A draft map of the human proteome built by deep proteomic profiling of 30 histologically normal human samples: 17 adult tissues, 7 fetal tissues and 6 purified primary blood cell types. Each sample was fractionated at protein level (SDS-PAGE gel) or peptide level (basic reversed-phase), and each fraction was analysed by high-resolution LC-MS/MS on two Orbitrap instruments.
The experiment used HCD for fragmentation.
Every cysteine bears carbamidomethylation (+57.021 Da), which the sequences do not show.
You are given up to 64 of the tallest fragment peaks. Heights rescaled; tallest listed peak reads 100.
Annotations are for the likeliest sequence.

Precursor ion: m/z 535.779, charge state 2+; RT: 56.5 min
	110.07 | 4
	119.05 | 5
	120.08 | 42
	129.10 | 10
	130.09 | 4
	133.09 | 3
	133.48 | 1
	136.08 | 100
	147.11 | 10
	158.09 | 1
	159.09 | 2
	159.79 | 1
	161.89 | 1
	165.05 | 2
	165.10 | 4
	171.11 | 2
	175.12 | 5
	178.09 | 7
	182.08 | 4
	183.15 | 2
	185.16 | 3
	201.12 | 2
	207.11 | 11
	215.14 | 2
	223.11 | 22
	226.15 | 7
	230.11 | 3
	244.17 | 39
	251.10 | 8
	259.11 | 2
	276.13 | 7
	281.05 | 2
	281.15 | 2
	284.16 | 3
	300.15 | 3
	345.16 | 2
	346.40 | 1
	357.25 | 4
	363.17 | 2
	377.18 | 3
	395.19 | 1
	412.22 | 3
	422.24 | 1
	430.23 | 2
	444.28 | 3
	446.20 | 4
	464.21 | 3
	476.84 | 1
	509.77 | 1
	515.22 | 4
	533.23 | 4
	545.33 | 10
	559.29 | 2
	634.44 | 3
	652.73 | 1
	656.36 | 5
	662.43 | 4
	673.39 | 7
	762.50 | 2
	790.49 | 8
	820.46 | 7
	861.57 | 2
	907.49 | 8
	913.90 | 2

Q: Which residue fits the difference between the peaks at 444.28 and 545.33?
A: The peaks are 101.05 apart, matching threonine (T) with residue mass 101.05.

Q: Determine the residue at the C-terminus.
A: Lysine, K.

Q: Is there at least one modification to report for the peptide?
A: No modification to report.

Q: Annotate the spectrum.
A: 147.11 y(1) | 244.17 y(2) | 357.25 y(3) | 444.28 y(4) | 545.33 y(5) | 673.39 y(6) | 820.46 y(7) | 907.49 y(8) | 251.10 b(2) | 129.10 y(1)-18 | 130.09 y(1)-17 | 226.15 y(2)-18 | 656.36 y(6)-17 | 223.11 a(2) | 201.12 internal SL | 230.11 internal QT | 276.13 internal FQ | 345.16 internal SFQ-18 | 363.17 internal SFQ | 377.18 internal FQT | 430.23 internal QTSL | 464.21 internal SFQT | 120.08 immonium F | 136.08 immonium Y

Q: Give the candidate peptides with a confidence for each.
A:
1. YSFQTSLPK	secure

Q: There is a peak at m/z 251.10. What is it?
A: Assignment for m/z 251.10: b(2), i.e. the first 2 residues (YS), charge 1+.

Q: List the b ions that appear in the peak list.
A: b2.

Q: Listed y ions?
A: y1, y2, y3, y4, y5, y6, y7 and y8.

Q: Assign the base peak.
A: m/z 136.08: immonium Y, the immonium ion of tyrosine.